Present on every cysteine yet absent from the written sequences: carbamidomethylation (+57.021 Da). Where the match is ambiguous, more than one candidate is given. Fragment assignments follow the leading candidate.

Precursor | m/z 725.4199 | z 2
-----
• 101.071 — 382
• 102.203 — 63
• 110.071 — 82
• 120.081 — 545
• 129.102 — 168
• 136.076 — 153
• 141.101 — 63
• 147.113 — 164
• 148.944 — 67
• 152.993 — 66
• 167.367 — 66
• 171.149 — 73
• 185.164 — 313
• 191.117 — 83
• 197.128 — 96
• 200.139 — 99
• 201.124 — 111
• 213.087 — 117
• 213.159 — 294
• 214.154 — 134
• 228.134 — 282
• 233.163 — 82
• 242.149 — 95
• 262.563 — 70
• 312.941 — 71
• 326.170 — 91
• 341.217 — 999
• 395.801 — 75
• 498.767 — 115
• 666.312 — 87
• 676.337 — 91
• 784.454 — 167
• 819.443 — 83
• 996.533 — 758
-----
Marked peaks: y1 +K (147.113) | y7 (784.454) | y9 +PD (996.533) | y9²⁺ (498.767) | b2 +LV (213.159) | b3 +Q (341.217) | y1-H2O (129.102) | a2 (185.164) | int(VQ-CO) (200.139) | int(PD) (213.087) | int(QI-CO) (214.154) | int(VQ) (228.134) | int(QI) (242.149) | int(IPD) (326.170) | immonium Q (101.071)
First choice: LVQIPDPLDQAIK - 90%
PTMs: none; Formula: C66H112N16O20; Monoisotopic mass: 1448.8239 Da; Backbone bonds with an ion: 5 of 12; Source protein: N-alpha-acetyltransferase 15, NatA auxiliary subunit (TRIADDRAFT_25871, B3RYH3); Position in protein: 634-646

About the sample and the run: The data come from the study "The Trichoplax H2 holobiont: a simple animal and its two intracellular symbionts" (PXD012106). The specimen is from Trichoplax sp. H2. Sample details: material: whole animals. The protease used was trypsin. Precursors were fragmented using HCD; instrument: Q Exactive.